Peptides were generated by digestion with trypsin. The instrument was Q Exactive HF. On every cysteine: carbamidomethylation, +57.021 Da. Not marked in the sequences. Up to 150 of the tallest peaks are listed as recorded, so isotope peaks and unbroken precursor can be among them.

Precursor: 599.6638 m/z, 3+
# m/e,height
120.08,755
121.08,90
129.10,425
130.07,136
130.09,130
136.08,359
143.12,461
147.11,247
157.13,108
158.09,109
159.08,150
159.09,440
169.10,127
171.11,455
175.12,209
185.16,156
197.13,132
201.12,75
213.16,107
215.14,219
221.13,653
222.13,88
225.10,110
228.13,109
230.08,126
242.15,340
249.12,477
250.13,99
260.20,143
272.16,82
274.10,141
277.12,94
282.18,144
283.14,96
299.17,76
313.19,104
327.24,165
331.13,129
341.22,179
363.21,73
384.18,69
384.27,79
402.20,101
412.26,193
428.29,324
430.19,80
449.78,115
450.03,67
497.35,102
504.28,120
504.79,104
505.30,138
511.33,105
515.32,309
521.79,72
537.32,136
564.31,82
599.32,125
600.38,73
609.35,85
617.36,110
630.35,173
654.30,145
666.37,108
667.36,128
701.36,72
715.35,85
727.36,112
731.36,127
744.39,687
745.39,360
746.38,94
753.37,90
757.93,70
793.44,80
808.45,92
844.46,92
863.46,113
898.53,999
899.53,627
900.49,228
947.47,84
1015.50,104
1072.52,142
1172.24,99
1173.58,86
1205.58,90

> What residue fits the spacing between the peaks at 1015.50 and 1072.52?
The gap comes to 57.02. The residue that fits is glycine (G), residue mass 57.02.

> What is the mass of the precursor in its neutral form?
Neutral mass = 3 × (m/z − 1.00728) = 1795.970 Da.

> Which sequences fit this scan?
#1 LGAIVAVTGDGVNDSPALK (firm, 98%)

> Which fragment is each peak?
mz,ion
129.10,y1-H2O
130.09,y1-NH3
143.12,a2
147.11,y1
171.11,b2
230.08,internal-GDG
242.15,b3
260.20,y2
274.10,internal-TGD
282.18,internal-PAL
331.13,internal-TGDG
341.22,internal-GAIV
428.29,y4
515.32,y5
630.35,y6
727.36,y7-NH3
744.39,y7
745.39,y7 M+1
746.38,y7 M+2
900.49,y9
1015.50,y10
1072.52,y11
1173.58,y12

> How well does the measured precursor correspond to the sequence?
With a calculated m/z of 599.6633, the error comes to +0.9 ppm.

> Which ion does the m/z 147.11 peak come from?
m/z 147.11 is y1: the last residue (K), charge 1+.

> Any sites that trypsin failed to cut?
Zero.

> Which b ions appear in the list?
b2 and b3.